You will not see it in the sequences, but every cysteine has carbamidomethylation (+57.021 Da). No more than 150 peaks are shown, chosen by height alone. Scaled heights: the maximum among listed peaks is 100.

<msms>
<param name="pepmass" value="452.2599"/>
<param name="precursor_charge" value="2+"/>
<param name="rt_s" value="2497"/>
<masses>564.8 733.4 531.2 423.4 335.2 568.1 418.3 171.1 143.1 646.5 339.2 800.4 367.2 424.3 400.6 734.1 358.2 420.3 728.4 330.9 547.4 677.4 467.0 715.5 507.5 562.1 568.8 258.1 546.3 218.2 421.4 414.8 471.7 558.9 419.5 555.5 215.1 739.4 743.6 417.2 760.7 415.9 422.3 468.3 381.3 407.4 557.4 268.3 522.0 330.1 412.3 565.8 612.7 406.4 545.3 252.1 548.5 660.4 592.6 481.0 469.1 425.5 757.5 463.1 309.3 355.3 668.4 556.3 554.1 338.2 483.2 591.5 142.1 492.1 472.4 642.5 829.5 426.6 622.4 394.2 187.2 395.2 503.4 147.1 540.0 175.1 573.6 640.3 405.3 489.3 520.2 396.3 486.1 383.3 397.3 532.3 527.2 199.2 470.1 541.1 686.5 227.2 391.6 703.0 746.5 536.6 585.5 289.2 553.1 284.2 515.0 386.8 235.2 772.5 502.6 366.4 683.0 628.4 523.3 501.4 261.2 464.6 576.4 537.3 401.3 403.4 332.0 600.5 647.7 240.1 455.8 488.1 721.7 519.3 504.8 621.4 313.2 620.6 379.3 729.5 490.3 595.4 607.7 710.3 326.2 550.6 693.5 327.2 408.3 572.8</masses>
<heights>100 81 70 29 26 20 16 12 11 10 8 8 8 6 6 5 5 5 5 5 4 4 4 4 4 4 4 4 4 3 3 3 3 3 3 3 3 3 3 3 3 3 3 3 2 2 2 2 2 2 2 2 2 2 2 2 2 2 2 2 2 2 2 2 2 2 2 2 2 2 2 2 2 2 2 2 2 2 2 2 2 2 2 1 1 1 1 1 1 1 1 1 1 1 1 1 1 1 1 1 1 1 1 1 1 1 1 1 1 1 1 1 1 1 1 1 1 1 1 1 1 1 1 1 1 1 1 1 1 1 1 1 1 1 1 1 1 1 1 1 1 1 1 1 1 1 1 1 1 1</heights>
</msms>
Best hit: GLSS(fo)LSLAK
Posterior probability: 0.85
Lower-ranked matches: none in contention
Precursor error: -2.3 ppm | Matched intensity: 33% | Cleavages seen: 5 of 8 | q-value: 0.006 | Measured neutral mass: 902.505 Da | Order taken from the database: G1-L2, S6-L7, A8-K9
Fragment ions: 143.1 = a2 | 171.1 = b2 | 218.2 = y2 | 258.1 = b3 | 418.3 = y4 | 419.5 = y4 isotope | 468.3 = b5-H2O | 531.2 = y5 | 532.3 = y5 isotope | 646.5 = y6 | 715.5 = y7-H2O | 733.4 = y7 | 739.4 = b8-H2O

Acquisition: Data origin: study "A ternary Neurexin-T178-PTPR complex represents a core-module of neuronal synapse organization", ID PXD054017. The study covers Mus musculus and Rattus norvegicus. Sample details: material: brain membrane fraction; genotype: NRX3 knockout; treatment: affinity purification with anti-NRX3; method: Orbitrap Elite, CID top10. Digestion enzyme: trypsin. Note that fragmentation was by CID. The fragment scans are low resolution (about ±0.5 m/z).